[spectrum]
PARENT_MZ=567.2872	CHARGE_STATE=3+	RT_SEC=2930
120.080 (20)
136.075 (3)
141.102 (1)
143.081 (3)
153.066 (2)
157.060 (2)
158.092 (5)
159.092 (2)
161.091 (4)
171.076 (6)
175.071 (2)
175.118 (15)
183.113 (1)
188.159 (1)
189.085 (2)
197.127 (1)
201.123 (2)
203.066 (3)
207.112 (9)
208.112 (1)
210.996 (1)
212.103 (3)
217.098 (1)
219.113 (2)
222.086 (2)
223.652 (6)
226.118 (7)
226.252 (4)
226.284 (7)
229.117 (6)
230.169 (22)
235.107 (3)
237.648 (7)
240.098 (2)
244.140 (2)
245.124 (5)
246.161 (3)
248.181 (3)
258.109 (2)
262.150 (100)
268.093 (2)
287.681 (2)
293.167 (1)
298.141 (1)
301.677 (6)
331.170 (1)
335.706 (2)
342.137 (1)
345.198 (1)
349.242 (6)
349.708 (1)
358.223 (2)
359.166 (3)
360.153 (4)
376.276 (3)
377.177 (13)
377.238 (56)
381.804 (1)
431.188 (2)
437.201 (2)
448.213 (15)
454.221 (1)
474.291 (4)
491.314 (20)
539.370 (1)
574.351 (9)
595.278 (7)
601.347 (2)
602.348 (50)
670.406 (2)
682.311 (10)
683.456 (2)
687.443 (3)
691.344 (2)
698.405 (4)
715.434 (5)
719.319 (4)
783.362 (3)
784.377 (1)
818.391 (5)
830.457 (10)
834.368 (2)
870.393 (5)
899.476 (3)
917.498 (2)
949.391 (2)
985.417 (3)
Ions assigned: y1 (175.118), y2 (262.150), y3 (377.177), y4 (448.213), y5 (595.278), y5^2 (298.141), y6 (682.311), y7 (783.362), y8 (870.393), y9 (985.417), b1 (377.238), b2 (474.291), b3 (602.348), b4 (715.434), b5 (830.457), b6 (917.498), y1-NH3 (158.092), y2-H2O (244.140), y2-NH3 (245.124), y3-H2O (359.166), y3-NH3 (360.153), y4-NH3 (431.188), b4-NH3 (698.405), b6-H2O (899.476), a1 (349.242), a3 (574.351), ST-CO internal (161.091), ST-H2O internal (171.076), DS-CO internal (175.071), ST internal (189.085), LD-CO internal (201.123), DS internal (203.066), SF-CO internal (207.112), SF-H2O internal (217.098), FA internal (219.113), PQ internal (226.118), LD internal (229.117), SF internal (235.107), immonium F (120.080), cleaved tag (230.169)
Leading candidate: (+229.16)-FPQLDSTSFAN(+0.98)SR
Conf.: 99%
Elemental formula: C72[13C]4H115N18[15N]O25
Theoretical neutral mass: 1698.8416 Da
Error: -1.1 ppm
Backbone bonds with an ion: 12 of 12
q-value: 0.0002
Observed mass: 1698.840 Da
Residues whose order the peaks leave open: none

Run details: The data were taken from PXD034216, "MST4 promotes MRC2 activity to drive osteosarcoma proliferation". The sample is from Homo sapiens. Recorded for this sample: strain: SaOS-2; material: osteosarcoma cells; tmt mix: MST4 overexpression and empty vector control, three replicates each. The proteins underwent trypsin digestion. Spectra from Orbitrap Fusion, fragmentation method HCD.